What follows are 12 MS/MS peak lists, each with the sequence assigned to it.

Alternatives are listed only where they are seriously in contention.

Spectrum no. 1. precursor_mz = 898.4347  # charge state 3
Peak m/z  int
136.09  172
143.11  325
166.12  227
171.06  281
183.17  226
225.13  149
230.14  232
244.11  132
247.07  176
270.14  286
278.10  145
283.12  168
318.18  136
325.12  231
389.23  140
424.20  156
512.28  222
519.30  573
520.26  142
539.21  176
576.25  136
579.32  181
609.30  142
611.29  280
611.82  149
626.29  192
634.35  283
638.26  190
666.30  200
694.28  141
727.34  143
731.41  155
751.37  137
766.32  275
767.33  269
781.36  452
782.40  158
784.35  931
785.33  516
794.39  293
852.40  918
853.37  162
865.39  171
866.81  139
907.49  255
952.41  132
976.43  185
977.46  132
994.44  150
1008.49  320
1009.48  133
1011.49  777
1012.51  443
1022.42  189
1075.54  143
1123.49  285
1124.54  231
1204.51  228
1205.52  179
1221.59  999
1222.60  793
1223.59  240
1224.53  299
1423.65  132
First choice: GIVM[Oxidation]ATQFYNESDPINLGTNHEVK (fairly confident)
Mods: oxidation on M4
Bond coverage: 11 of 23
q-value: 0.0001
Peak assignments:
m/z 136.09: imm Y
m/z 143.11: a2
m/z 171.06: b2
m/z 270.14: b3
m/z 389.23: a4
m/z 512.28: y4
m/z 609.30: y5-NH3
m/z 611.29: y11²⁺
m/z 626.29: y5
m/z 727.34: y6
m/z 766.32: y7-H2O
m/z 784.35: y7
m/z 994.44: y9-NH3
m/z 1011.49: y9
m/z 1012.51: y9 M+1
m/z 1123.49: b10-H2O
m/z 1124.54: y10
m/z 1221.59: y11
m/z 1222.60: y11 M+1
m/z 1224.53: b22²⁺
m/z 1423.65: y13

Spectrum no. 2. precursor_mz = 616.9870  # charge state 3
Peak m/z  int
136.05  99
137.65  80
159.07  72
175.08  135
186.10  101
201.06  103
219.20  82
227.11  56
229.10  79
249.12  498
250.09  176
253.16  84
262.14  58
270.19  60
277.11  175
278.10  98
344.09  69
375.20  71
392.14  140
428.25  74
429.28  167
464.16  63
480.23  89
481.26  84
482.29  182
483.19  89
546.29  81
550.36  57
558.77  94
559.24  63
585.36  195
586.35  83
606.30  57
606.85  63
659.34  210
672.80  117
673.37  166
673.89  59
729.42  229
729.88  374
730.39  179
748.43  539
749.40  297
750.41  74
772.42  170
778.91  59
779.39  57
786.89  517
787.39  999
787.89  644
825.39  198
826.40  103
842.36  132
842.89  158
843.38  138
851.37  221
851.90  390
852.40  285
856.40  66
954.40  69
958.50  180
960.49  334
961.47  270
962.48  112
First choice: FEDLDIRPDYPLLSR (confident)
Mods: none
Bond coverage: 10 of 14
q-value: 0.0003
Peak assignments:
m/z 136.05: imm Y
m/z 175.08: y1
m/z 249.12: a2
m/z 262.14: y2
m/z 277.11: b2
m/z 375.20: y3
m/z 392.14: b3
m/z 558.77: y9²⁺
m/z 585.36: y5
m/z 586.35: y5 M+1
m/z 606.30: y10-H2O²⁺
m/z 729.88: y12²⁺
m/z 748.43: y6
m/z 749.40: y6 M+1
m/z 787.39: y13²⁺
m/z 851.90: y14²⁺
m/z 960.49: y8

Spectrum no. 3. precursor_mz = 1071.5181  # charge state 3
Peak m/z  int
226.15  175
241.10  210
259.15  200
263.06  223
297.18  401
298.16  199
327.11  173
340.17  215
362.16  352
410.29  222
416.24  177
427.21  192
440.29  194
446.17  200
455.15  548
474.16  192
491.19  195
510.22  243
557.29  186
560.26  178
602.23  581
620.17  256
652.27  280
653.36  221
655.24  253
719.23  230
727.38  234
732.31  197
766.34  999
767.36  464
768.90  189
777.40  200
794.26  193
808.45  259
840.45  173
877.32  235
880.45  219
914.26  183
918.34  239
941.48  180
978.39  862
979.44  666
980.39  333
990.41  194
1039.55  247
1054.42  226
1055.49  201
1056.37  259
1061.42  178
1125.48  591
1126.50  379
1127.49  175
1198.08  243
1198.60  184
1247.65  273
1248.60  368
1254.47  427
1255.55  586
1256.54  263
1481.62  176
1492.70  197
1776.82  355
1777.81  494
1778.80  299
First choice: EEVDM[Oxidation]VVANTGFKPGAALIEFPDNWQYR (fairly confident)
Mods: oxidation on M5
Bond coverage: 11 of 27
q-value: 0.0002
Peak assignments:
m/z 241.10: b2-H2O
m/z 259.15: b2
m/z 340.17: b3-H2O
m/z 455.15: b4-H2O
m/z 602.23: b5-H2O
m/z 620.17: b5
m/z 652.27: y4
m/z 719.23: b6
m/z 766.34: y5
m/z 840.45: y14²⁺
m/z 914.26: y24³⁺ or b18-H2O²⁺
m/z 978.39: y7
m/z 979.44: y7 M+1
m/z 1125.48: y8
m/z 1126.50: y8 M+1
m/z 1198.08: y21²⁺
m/z 1247.65: y22²⁺
m/z 1254.47: y9
m/z 1776.82: y15

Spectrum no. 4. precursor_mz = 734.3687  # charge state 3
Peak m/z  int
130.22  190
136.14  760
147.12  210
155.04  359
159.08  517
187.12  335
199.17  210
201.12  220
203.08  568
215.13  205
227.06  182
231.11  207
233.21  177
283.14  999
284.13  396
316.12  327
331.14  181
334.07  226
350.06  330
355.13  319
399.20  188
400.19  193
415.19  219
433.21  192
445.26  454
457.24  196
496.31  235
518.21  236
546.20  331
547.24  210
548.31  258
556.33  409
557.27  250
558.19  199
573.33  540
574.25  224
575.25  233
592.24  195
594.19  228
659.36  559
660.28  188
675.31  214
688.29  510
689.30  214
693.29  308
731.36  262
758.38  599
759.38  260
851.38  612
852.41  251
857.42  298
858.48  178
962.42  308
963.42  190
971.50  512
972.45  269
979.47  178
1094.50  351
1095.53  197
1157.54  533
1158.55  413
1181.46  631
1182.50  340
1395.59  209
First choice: VMSDIFITLSDQYDQGQIK (fairly confident)
Mods: none
Bond coverage: 14 of 18
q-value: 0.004
Peak assignments:
m/z 136.14: imm Y
m/z 147.12: y1
m/z 203.08: a2
m/z 231.11: b2
m/z 415.19: b4-H2O
m/z 433.21: b4
m/z 445.26: y4
m/z 518.21: a5
m/z 546.20: b5
m/z 573.33: y5
m/z 574.25: y5 M+1
m/z 675.31: b6-H2O
m/z 688.29: y6
m/z 689.30: y6 M+1
m/z 693.29: b6
m/z 851.38: y7
m/z 852.41: y7 M+1
m/z 962.42: b17-H2O²⁺ or y8-NH3
m/z 971.50: b17²⁺
m/z 979.47: y8
m/z 1094.50: y9
m/z 1095.53: y9 M+1
m/z 1181.46: y10
m/z 1182.50: y10 M+1
m/z 1395.59: y12

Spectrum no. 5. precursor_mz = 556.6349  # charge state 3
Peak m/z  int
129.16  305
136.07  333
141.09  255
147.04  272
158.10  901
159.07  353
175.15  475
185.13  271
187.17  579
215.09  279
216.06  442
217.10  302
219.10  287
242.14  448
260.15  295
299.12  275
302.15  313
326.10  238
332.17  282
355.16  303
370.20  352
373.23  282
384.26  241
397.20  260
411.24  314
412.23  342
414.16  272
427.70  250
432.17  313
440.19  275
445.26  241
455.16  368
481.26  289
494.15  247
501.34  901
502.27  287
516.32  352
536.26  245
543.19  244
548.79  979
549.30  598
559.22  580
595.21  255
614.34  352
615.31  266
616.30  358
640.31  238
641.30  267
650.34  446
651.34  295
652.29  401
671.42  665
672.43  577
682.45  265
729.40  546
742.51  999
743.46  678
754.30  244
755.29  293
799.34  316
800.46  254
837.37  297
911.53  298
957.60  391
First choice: TNVGHMNTAAGIGALIK (confident)
Mods: none
Bond coverage: 10 of 16
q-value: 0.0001
Peak assignments:
m/z 147.04: y1
m/z 216.06: b2
m/z 242.14: y2-H2O
m/z 260.15: y2
m/z 355.16: b4-NH3 or y3-H2O
m/z 373.23: y3
m/z 481.26: a5
m/z 501.34: y5
m/z 502.27: y5 M+1
m/z 614.34: y6
m/z 640.31: b6
m/z 671.42: y7
m/z 742.51: y8
m/z 754.30: b7
m/z 837.37: b8-H2O

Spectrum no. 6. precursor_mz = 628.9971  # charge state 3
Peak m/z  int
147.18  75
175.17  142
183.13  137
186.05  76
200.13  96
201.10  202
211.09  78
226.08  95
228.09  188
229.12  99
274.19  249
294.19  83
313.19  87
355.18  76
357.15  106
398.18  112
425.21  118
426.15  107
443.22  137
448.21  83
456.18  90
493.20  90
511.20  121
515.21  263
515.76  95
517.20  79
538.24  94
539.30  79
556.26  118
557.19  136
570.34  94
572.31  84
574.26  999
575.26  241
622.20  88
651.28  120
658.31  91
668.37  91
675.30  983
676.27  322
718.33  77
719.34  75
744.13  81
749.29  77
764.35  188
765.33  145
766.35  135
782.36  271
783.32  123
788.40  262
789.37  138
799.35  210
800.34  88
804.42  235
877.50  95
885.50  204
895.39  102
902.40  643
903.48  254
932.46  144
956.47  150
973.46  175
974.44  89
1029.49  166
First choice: LNNTLENLANLTGNEVR (confident)
Mods: none
Bond coverage: 12 of 16
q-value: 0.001
Peak assignments:
m/z 175.17: y1
m/z 200.13: a2
m/z 211.09: b2-NH3
m/z 228.09: b2
m/z 274.19: y2
m/z 425.21: b4-H2O
m/z 443.22: b4
m/z 517.20: y4
m/z 538.24: b5-H2O
m/z 556.26: b5
m/z 557.19: y5-NH3
m/z 574.26: y5
m/z 575.26: y5 M+1
m/z 658.31: y6-NH3
m/z 675.30: y6
m/z 676.27: y6 M+1
m/z 782.36: b7-NH3
m/z 783.32: b7-NH3 M+1
m/z 788.40: y7
m/z 789.37: y7 M+1
m/z 799.35: b7
m/z 800.34: b7 M+1
m/z 902.40: y8
m/z 903.48: y8 M+1
m/z 956.47: y9-NH3
m/z 973.46: y9
m/z 974.44: y9 M+1

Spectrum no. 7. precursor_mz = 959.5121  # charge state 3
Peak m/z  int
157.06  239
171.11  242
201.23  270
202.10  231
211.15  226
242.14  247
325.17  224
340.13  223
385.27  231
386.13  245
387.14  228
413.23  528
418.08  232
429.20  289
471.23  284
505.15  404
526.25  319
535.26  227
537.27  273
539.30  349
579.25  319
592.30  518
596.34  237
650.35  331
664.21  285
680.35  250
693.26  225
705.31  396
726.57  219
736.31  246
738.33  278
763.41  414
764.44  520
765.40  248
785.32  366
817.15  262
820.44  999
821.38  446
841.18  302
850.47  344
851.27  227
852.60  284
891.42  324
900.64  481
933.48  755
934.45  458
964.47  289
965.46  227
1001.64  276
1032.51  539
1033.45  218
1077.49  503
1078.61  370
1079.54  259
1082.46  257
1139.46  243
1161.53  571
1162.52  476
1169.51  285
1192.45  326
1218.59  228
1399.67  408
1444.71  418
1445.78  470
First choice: AVAPPVGDIAISNINPSVEVIDLSTQEK (fairly confident)
Mods: none
Bond coverage: 10 of 27
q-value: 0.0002
Peak assignments:
m/z 171.11: b2
m/z 242.14: b3
m/z 386.13: y3-H2O
m/z 505.15: y4
m/z 535.26: b6
m/z 592.30: y5 or b7
m/z 705.31: y6
m/z 820.44: b9 or y7
m/z 891.42: b10
m/z 933.48: y8
m/z 934.45: y8 M+1
m/z 1032.51: y9
m/z 1033.45: y9 M+1
m/z 1077.49: b22-H2O²⁺
m/z 1161.53: y10
m/z 1162.52: y10 M+1
m/z 1444.71: y13
m/z 1445.78: y13 M+1

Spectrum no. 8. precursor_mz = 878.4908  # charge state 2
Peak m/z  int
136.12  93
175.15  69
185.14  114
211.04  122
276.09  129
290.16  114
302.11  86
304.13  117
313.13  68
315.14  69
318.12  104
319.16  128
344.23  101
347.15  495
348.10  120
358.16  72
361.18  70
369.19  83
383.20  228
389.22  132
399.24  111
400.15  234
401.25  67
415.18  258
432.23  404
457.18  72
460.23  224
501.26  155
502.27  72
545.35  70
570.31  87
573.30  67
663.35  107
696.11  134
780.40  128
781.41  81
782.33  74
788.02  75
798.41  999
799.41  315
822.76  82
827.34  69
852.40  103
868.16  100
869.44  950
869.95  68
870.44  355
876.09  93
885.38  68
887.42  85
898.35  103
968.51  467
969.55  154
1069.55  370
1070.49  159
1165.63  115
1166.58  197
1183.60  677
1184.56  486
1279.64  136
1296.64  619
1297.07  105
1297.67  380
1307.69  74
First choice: AAFGIINTVAPSLTPQR (confident)
Mods: none
Bond coverage: 11 of 16
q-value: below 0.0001
Peak assignments:
m/z 175.15: y1
m/z 290.16: b3
m/z 319.16: a4
m/z 347.15: b4
m/z 383.20: y3-NH3
m/z 400.15: y3
m/z 401.25: y3 M+1
m/z 432.23: a5
m/z 460.23: b5
m/z 501.26: y4
m/z 545.35: a6
m/z 573.30: b6
m/z 780.40: y7-H2O
m/z 798.41: y7
m/z 799.41: y7 M+1
m/z 852.40: y8-NH3
m/z 887.42: b9
m/z 968.51: y9
m/z 969.55: y9 M+1
m/z 1069.55: y10
m/z 1070.49: y10 M+1
m/z 1165.63: y11-H2O
m/z 1166.58: y11-NH3
m/z 1183.60: y11
m/z 1184.56: y11 M+1
m/z 1279.64: y12-NH3
m/z 1296.64: y12

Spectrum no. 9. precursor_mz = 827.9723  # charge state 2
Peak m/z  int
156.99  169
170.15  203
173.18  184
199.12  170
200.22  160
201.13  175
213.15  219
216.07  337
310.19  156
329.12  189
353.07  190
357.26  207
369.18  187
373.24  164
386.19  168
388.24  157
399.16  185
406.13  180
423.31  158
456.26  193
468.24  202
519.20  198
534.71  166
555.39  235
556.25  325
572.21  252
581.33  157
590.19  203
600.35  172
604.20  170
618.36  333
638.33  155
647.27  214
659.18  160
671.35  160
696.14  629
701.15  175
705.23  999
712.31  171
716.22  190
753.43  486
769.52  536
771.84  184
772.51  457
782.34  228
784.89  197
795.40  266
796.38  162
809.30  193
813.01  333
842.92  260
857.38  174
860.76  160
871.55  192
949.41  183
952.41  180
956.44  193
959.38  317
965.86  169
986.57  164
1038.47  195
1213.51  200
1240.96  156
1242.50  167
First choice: SQLLSSVASNLPTPIK (fairly confident)
Mods: none
Bond coverage: 6 of 15
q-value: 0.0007
Peak assignments:
m/z 199.12: b2-NH3
m/z 216.07: b2
m/z 329.12: b3
m/z 357.26: y3
m/z 555.39: y5
m/z 782.34: y7
m/z 1213.51: y12

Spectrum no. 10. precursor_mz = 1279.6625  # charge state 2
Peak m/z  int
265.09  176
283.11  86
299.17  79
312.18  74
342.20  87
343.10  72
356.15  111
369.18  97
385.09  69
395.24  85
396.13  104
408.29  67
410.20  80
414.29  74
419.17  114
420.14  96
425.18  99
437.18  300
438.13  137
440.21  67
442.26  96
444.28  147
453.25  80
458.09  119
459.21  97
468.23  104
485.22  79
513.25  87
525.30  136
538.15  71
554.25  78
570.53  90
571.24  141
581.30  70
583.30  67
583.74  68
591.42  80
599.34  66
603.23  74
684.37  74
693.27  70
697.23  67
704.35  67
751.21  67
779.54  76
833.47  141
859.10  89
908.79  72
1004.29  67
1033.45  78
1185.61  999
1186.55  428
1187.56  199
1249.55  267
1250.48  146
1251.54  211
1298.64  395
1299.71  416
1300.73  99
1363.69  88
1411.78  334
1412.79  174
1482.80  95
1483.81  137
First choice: GLDGVQAEELAILPGM[Oxidation]DEIFGLVR (fairly confident)
Mods: oxidation on M16
Bond coverage: 7 of 23
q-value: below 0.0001
Peak assignments:
m/z 369.18: y3-H2O
m/z 414.29: a5
m/z 442.26: b5
m/z 444.28: y4
m/z 591.42: y5
m/z 704.35: y6
m/z 833.47: y7
m/z 1185.61: y22-H2O²⁺
m/z 1249.55: y11
m/z 1250.48: y11 M+1
m/z 1251.54: y23²⁺

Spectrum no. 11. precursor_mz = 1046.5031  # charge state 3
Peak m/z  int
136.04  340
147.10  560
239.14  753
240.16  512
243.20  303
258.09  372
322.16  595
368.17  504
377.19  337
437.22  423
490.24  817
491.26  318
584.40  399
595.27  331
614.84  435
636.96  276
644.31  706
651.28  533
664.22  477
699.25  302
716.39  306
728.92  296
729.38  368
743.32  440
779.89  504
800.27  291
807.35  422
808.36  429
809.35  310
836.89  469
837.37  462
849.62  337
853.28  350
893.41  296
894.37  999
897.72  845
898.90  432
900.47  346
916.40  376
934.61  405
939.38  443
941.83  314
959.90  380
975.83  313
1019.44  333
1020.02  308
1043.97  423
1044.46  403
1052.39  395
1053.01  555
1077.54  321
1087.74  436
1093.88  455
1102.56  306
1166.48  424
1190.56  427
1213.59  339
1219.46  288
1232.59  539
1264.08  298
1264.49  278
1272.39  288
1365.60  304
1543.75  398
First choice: KQEIIGEYQTHETDTGSADVQVAM[Oxidation]LTEK (fairly confident)
Mods: oxidation on M24
Bond coverage: 11 of 27
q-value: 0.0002
Peak assignments:
m/z 136.04: imm Y
m/z 147.10: y1
m/z 377.19: y3
m/z 490.24: y4
m/z 491.26: y4 M+1
m/z 636.96: y5
m/z 728.92: b12²⁺
m/z 807.35: y7
m/z 836.89: b14²⁺
m/z 916.40: b16²⁺
m/z 959.90: b17²⁺
m/z 1052.39: b19²⁺
m/z 1166.48: b21²⁺
m/z 1190.56: b10

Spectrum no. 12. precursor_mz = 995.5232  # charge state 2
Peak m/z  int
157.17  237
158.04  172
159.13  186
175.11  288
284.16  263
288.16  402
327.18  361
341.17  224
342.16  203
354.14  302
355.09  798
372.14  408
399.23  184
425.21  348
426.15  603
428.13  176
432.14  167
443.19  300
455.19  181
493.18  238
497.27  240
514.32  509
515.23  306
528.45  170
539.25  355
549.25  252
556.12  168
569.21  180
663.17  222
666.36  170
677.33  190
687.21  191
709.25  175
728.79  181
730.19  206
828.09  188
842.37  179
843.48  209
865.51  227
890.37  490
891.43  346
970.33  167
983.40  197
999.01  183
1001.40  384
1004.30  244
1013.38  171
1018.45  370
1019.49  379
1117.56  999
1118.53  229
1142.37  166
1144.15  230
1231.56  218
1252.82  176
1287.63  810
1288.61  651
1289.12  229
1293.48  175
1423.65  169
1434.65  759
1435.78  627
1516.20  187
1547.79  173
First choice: QDQALFGIVQGGVYPELR (confident)
Mods: none
Bond coverage: 11 of 17
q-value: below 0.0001
Peak assignments:
m/z 175.11: y1
m/z 288.16: y2
m/z 354.14: b3-H2O
m/z 355.09: b3-NH3
m/z 372.14: b3
m/z 399.23: y3-H2O
m/z 425.21: b4-H2O
m/z 426.15: b4-NH3
m/z 443.19: b4
m/z 497.27: y4-NH3
m/z 514.32: y4
m/z 539.25: b5-NH3
m/z 556.12: b5
m/z 677.33: y5
m/z 890.37: y8
m/z 891.43: y8 M+1
m/z 1018.45: y9
m/z 1117.56: y10
m/z 1118.53: y10 M+1
m/z 1287.63: y12
m/z 1288.61: y12 M+1
m/z 1434.65: y13
m/z 1435.78: y13 M+1
m/z 1547.79: y14

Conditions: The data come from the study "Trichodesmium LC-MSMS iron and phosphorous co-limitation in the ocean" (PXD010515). Sample source (organism): Trichodesmium erythraeum IMS101. Peptides were generated by digestion with trypsin. MS instrument: Orbitrap Fusion. The fragment scans are low resolution (about ±0.5 m/z).